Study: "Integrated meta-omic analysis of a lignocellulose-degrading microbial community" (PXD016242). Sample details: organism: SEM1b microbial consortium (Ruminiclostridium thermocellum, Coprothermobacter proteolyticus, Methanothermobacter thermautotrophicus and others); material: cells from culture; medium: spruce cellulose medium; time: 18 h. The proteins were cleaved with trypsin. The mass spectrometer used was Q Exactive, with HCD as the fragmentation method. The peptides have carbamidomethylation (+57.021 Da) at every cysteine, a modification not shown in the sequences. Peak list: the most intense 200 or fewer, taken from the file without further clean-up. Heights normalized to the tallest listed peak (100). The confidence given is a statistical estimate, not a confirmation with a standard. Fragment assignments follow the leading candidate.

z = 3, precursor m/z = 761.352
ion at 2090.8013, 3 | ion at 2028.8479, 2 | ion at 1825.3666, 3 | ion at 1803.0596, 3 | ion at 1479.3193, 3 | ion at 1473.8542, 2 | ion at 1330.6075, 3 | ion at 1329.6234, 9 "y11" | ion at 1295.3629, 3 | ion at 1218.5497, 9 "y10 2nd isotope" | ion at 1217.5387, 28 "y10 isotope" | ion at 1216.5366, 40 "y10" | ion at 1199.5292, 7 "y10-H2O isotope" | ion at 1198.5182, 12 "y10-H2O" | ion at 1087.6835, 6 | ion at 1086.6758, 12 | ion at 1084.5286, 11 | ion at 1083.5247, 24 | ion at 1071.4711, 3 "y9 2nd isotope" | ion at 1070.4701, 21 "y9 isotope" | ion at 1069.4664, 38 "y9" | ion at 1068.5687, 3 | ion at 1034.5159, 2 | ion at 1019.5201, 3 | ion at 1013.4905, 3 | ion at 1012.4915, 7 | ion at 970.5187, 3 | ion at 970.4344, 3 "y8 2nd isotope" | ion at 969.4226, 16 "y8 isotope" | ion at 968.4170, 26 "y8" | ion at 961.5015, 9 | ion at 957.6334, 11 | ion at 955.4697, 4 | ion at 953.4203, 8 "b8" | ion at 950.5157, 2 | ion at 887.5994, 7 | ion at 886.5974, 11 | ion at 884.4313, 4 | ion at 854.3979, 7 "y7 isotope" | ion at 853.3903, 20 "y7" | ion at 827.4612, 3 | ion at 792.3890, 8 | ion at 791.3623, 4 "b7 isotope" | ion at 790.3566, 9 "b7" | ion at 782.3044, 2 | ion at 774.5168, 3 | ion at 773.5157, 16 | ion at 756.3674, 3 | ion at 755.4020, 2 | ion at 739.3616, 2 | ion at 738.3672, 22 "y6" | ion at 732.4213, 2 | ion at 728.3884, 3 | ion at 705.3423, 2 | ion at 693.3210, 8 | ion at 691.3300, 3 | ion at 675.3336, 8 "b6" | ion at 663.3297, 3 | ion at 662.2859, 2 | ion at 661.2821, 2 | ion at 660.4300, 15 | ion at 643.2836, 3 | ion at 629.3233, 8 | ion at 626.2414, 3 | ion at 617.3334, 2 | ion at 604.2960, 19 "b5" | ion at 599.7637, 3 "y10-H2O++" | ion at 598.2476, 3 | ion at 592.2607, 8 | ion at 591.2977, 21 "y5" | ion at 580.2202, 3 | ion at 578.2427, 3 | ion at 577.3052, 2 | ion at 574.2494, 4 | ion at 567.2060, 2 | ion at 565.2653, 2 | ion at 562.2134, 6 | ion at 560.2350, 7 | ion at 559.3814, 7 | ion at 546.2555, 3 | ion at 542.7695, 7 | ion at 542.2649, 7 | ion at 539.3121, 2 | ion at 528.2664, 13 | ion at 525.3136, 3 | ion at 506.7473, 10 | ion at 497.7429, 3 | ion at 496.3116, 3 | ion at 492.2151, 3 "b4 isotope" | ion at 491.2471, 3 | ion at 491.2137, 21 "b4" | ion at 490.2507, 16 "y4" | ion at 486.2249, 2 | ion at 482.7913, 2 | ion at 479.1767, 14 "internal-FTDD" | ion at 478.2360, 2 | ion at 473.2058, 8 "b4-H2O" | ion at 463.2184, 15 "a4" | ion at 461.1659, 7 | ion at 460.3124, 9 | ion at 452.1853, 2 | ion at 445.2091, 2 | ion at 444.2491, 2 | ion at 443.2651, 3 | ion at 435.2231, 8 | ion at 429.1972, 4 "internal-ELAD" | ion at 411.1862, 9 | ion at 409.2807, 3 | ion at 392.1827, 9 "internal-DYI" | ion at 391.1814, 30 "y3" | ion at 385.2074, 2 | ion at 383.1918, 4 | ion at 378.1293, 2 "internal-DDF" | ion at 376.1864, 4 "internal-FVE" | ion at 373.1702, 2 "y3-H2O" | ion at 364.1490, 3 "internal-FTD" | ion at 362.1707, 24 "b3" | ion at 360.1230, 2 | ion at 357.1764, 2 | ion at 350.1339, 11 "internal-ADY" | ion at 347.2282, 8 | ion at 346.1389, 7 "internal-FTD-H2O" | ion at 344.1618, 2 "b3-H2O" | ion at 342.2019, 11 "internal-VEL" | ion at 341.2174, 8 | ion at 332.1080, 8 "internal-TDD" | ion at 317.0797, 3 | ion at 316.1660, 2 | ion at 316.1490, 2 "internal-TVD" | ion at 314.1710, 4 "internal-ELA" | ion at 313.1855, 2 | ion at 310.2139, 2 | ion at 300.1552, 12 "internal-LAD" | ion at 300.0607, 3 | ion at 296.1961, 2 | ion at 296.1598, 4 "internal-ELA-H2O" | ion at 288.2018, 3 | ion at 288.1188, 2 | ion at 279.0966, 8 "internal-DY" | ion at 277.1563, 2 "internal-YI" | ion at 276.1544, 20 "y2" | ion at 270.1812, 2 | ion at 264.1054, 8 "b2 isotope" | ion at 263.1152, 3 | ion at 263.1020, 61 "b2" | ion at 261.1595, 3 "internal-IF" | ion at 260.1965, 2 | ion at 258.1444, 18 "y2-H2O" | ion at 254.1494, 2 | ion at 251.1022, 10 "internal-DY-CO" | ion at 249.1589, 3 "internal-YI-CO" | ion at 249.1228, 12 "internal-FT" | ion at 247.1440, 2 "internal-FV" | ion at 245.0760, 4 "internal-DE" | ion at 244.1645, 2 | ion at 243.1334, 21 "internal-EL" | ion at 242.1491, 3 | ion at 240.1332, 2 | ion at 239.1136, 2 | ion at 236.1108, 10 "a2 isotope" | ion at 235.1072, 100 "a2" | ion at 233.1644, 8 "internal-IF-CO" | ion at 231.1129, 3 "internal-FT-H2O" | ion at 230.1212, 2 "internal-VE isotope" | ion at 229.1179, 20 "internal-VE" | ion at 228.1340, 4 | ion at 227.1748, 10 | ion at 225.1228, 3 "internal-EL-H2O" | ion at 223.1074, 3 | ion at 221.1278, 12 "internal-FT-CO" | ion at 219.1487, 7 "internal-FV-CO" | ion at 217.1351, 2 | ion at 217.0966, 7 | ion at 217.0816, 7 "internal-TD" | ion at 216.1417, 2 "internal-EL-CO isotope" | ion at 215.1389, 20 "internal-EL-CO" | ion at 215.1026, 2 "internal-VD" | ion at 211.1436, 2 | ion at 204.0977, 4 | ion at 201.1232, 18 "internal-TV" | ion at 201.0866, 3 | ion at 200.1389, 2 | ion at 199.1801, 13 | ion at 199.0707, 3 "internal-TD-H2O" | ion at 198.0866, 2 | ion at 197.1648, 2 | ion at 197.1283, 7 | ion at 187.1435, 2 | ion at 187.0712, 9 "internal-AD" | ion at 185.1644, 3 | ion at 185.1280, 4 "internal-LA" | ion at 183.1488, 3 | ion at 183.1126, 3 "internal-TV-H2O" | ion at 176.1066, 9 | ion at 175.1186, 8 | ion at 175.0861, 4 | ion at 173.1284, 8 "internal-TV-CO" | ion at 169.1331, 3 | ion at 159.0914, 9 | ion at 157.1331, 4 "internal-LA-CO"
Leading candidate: DFVELADYIFTDDFTVDEK
Reliability: 0.99
Also possible: -
PTMs: none | Source protein: Glutamate--tRNA ligase (gltX, B5Y7R0) | Position in protein: 367-385